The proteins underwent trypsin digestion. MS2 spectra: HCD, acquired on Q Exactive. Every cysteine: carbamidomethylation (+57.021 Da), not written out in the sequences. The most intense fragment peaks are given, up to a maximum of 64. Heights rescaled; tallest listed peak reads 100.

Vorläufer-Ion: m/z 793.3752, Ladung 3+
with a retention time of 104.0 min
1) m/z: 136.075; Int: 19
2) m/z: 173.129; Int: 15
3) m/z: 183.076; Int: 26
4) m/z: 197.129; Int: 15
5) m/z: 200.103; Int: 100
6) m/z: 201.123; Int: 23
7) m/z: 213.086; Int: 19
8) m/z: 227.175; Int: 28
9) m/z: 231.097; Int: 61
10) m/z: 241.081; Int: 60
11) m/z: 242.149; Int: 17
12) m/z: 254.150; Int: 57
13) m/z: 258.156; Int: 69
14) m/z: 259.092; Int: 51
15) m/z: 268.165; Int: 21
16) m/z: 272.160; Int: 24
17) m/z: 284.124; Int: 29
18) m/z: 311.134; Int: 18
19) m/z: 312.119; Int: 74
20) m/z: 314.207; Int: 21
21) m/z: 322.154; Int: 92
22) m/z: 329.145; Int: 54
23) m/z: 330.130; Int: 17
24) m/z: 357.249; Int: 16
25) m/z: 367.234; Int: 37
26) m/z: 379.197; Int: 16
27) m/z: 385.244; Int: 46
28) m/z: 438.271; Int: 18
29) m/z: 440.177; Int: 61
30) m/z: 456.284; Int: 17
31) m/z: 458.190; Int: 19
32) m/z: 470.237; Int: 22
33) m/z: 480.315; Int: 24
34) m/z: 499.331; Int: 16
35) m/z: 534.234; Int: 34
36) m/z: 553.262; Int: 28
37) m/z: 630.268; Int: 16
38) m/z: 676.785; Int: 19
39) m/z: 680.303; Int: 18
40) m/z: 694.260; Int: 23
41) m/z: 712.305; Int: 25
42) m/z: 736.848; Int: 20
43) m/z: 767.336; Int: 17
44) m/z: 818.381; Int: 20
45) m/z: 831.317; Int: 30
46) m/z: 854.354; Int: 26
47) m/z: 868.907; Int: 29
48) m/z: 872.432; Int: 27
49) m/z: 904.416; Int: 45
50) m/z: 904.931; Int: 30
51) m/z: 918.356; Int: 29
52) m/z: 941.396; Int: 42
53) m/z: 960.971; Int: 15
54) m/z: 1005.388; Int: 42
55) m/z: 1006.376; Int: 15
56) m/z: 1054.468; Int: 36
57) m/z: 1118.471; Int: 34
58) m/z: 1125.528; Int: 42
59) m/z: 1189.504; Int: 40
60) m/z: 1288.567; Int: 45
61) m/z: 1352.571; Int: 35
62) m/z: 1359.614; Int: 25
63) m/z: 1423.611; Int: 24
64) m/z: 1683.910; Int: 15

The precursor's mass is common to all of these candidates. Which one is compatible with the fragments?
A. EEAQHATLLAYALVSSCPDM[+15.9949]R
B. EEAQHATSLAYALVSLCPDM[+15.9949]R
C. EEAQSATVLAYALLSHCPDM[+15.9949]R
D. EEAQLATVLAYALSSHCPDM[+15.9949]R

Option: D; peptide: EEAQLATVLAYALSSHCPDM[+15.9949]R.

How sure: very high
Peak annotations:
136.075,Imm-Y
173.129,int. TV-CO
200.103,int. AQ
201.123,int. TV
213.086,int. PD
231.097,a2
241.081,b2-H2O
242.149,int. QL
254.150,int. ATV-H2O
258.156,y2-CH4SO
259.092,b2
272.160,int. ATV
311.134,int. EAQ-H2O
312.119,b3-H2O
314.207,int. TVL
322.154,y2
329.145,int. EAQ
330.130,b3
385.244,int. LATV
440.177,b4-H2O
458.190,b4
470.237,y4-CH4SO
534.234,y4
553.262,b5-H2O
630.268,y5-CH4SO
676.785,y11(2+)
694.260,y5
712.305,y12(2+)
818.381,y14(2+)
831.317,y6
854.354,y7-CH4SO
868.907,y15(2+)
872.432,y16-CH4SO(2+)
904.416,y16(2+)
918.356,y7
960.971,y17(2+)
1005.388,y8
1054.468,y9-CH4SO
1118.471,y9
1189.504,y10
1288.567,y11-CH4SO
1352.571,y11
1359.614,y12-CH4SO
1423.611,y12